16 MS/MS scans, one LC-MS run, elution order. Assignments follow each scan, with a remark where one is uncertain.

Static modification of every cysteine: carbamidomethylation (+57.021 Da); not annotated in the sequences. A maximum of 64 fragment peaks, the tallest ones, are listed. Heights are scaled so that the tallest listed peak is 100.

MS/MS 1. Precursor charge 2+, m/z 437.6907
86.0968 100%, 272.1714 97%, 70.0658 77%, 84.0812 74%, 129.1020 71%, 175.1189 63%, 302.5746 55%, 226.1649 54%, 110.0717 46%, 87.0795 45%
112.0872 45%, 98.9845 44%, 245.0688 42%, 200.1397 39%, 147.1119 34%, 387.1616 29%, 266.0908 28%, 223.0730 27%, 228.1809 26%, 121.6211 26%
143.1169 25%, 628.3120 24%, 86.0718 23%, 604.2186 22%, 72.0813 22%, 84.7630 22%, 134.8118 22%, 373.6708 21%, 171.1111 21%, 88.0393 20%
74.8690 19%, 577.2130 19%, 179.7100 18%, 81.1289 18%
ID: no peptide assigned
Measured neutral mass: 873.367 Da

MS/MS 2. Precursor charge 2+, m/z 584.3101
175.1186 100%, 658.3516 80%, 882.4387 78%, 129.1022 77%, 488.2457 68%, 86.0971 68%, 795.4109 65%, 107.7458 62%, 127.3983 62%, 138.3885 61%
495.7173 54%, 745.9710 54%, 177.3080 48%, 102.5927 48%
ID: TAISHAVPTDR (prob. 98%)
Measured neutral mass: 1166.606 Da
Stretches of unproven order: T1-I3, A6-V7, P8-D10
Fragment annotation: y1 at 175.12; y6 at 658.35; y8 at 882.44; y4 at 488.25; imm L/I at 86.10; y7 at 795.41

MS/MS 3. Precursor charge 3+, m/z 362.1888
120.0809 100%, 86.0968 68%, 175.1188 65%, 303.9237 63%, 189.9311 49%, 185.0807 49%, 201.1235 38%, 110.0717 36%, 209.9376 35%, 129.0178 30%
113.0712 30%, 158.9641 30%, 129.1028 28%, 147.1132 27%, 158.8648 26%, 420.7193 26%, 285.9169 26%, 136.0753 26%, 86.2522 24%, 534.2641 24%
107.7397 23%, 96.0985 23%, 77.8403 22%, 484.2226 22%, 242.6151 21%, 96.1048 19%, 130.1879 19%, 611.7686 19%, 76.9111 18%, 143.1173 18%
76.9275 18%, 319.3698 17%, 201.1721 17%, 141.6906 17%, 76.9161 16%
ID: no peptide assigned
Measured neutral mass: 1083.545 Da

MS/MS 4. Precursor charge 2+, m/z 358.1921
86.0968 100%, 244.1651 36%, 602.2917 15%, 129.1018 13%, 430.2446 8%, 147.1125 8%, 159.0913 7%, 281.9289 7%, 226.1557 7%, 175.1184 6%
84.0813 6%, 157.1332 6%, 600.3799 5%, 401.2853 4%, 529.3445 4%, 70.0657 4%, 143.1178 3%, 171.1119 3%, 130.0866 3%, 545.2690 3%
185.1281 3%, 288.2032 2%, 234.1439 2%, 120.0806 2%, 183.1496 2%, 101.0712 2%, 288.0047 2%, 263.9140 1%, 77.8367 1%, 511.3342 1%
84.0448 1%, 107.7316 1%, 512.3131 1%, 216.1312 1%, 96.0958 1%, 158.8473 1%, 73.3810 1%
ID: no confident match
Measured neutral mass: 714.370 Da

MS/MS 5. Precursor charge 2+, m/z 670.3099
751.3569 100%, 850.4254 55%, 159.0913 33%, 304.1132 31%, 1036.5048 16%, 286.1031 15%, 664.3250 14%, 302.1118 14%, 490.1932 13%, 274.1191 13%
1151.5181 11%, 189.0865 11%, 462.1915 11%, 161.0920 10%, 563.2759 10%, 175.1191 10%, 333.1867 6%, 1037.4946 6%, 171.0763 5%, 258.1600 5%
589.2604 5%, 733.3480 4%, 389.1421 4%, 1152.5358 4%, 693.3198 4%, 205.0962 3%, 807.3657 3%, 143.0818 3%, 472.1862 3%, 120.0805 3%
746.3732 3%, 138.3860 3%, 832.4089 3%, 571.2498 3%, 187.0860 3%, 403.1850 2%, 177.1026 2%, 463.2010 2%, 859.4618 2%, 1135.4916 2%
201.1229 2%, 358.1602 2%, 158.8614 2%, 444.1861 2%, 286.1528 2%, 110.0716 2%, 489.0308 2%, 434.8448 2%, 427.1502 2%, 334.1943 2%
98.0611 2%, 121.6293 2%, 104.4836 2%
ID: TSDWVSTTEASR (prob. 99%)
Measured neutral mass: 1338.605 Da
Stretches of unproven order: T1-S2, T8-E9, A10-S11
Fragment annotation: y7 at 751.36; y8 at 850.43; imm W at 159.09; b3 at 304.11; y9 at 1036.50; b3-H2O at 286.10; y6 at 664.33; int(DW) at 302.11; b4 at 490.19; int(DW-CO) at 274.12; b2 at 189.09; a2 at 161.09; y5 at 563.28; y1 at 175.12; y3 at 333.19; b2-H2O at 171.08; int(WV-CO) at 258.16; b5 at 589.26; y7-H2O at 733.35; int(SDW) at 389.14; b4-H2O at 472.19; y8-H2O at 832.41; b5-H2O at 571.25; int(TTEA) at 403.19; int(WV) at 286.15

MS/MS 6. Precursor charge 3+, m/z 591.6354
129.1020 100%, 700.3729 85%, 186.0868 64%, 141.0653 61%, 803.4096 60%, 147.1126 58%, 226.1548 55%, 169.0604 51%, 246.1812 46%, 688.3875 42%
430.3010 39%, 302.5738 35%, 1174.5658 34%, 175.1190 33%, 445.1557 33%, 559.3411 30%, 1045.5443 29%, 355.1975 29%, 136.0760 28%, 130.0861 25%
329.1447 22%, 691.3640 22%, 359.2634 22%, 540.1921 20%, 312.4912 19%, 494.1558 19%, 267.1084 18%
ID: ANSTPKEELDEEALVK (prob. 99%)
Measured neutral mass: 1771.884 Da
Stretches of unproven order: A1-N2, S3-T4, P5-K6, E8-L9
Fragment annotation: y1-H2O at 129.10; y12²⁺ at 700.37; b2 at 186.09; y7 at 803.41; y1 at 147.11; int(PK) at 226.15; b2-NH3 at 169.06; y2 at 246.18; y6 at 688.39; y4 at 430.30; y10 at 1174.57; int(DEEA) at 445.16; y5 at 559.34; y9 at 1045.54; int(PKE) at 355.20; y1-NH3 at 130.09; y12-H2O²⁺ at 691.36; y3 at 359.26

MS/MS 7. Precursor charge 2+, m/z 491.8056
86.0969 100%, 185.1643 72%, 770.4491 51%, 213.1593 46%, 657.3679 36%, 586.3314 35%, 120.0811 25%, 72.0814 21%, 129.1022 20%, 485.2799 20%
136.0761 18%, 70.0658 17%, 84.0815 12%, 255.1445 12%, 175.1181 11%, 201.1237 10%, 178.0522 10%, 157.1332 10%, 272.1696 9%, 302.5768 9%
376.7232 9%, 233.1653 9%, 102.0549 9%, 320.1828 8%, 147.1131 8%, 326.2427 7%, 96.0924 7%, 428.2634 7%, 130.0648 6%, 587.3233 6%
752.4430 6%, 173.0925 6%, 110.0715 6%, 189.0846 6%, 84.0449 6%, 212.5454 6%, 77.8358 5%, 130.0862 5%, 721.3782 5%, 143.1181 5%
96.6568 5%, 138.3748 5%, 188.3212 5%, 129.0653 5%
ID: LVLATGGVPR (prob. 99%)
Measured neutral mass: 981.597 Da
Stretches of unproven order: L1-V2, G7-V8
Fragment annotation: imm L/I at 86.10; a2 at 185.16; y8 at 770.45; b2 at 213.16; y7 at 657.37; y6 at 586.33; imm V at 72.08; y5 at 485.28; imm P at 70.07; y2-NH3 at 255.14; y1 at 175.12; y2 at 272.17; y8-H2O²⁺ at 376.72; y7-H2O²⁺ at 320.18; b3 at 326.24; y4 at 428.26; y8-H2O at 752.44; int(AT) at 173.09

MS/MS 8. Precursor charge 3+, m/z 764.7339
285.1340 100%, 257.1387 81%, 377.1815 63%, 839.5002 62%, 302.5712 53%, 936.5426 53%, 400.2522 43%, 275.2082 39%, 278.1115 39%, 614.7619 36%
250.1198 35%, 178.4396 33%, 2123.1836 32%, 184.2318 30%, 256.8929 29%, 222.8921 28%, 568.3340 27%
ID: HFVALSTNEEEVTKFGIDKK (prob. 60%)
Measured neutral mass: 2291.180 Da
Fragment annotation: b2 at 285.13; a2 at 257.14; y8 at 936.54; y2 at 275.21; b5 at 568.33

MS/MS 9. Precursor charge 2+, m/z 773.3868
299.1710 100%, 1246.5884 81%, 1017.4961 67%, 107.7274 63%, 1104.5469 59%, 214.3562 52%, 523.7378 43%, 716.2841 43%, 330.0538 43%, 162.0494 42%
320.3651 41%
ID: LWAASGQQALEESR (prob. 60%)
Measured neutral mass: 1544.759 Da
Fragment annotation: y12 at 1246.59; y9 at 1017.50; y10 at 1104.55

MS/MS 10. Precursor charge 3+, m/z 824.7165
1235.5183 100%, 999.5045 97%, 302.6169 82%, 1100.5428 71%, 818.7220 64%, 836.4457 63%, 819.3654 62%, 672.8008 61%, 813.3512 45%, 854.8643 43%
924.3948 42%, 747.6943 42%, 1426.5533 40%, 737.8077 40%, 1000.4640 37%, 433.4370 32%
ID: VDENGRYTGENHTYALCGFIR (prob. 60%)
Measured neutral mass: 2471.128 Da
Fragment annotation: b11 at 1235.52; y8 at 999.50; y9 at 1100.54; p-H2O³⁺ at 818.72; y7 at 836.45

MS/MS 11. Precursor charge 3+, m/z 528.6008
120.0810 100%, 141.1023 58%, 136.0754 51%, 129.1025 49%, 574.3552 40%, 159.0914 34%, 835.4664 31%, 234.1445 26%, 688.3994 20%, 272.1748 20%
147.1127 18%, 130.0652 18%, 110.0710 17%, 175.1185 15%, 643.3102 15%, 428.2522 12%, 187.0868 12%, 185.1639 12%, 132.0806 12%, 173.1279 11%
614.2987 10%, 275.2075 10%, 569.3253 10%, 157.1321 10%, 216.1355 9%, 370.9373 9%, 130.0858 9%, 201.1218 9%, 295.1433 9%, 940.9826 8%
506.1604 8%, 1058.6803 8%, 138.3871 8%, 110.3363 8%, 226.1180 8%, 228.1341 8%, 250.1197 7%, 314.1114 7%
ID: unassigned
Measured neutral mass: 1582.781 Da

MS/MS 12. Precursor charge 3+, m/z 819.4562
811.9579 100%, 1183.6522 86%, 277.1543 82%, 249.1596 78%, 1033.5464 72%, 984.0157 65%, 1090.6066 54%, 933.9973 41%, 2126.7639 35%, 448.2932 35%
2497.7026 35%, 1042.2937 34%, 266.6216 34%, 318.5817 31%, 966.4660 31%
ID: no reliable match
Measured neutral mass: 2455.347 Da

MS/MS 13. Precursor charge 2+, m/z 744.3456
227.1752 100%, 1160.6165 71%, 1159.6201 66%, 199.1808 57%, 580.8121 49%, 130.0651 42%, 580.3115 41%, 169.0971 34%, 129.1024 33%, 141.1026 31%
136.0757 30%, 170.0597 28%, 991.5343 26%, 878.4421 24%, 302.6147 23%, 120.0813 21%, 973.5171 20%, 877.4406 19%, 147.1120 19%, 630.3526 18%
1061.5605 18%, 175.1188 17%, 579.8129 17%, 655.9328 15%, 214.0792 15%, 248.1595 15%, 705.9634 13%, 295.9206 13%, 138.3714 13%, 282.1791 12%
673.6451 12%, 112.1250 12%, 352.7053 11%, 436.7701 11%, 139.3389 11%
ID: not identified
Measured neutral mass: 1486.677 Da

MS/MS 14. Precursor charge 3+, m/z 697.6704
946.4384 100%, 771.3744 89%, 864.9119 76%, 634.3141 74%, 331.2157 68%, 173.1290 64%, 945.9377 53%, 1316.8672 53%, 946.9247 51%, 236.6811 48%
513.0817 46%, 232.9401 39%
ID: VTYADFAIYQIMDNDRR (prob. 60%)
Measured neutral mass: 2089.989 Da
Fragment annotation: y15²⁺ M+1 at 946.44; y12²⁺ at 771.37; y2 at 331.22; a2 at 173.13; y15²⁺ at 945.94

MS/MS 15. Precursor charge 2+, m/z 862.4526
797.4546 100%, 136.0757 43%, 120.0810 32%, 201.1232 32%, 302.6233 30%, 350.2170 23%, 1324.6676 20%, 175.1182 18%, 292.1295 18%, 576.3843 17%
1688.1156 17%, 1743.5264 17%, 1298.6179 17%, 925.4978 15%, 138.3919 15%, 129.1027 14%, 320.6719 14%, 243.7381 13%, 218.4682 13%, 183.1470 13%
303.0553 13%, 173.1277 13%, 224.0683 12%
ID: unidentified
Measured neutral mass: 1722.891 Da

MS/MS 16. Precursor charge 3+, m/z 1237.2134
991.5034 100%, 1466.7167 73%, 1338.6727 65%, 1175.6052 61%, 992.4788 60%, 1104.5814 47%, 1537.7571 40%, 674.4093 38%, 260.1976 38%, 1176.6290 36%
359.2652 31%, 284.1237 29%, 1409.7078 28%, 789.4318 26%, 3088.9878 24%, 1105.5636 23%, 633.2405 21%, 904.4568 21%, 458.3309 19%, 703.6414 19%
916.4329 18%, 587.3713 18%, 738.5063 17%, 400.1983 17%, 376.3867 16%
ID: unassigned
Measured neutral mass: 3708.618 Da

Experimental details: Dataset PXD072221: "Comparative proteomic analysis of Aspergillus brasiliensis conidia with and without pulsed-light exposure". Organism of origin: Aspergillus brasiliensis CBS 101740. Shotgun proteomics compared Aspergillus brasiliensis conidia exposed to a high-fluence pulsed-light treatment (xenon lamp) with untreated conidia, to assess molecular alterations such as oxidative damage. Four biological replicates per condition, label-free. Sample conditions: strain: CBS 101740; material: conidia; treatment: pulsed light; dose: 1.24 J/cm2. For digestion, trypsin was used. The peptides were measured on Q Exactive HF.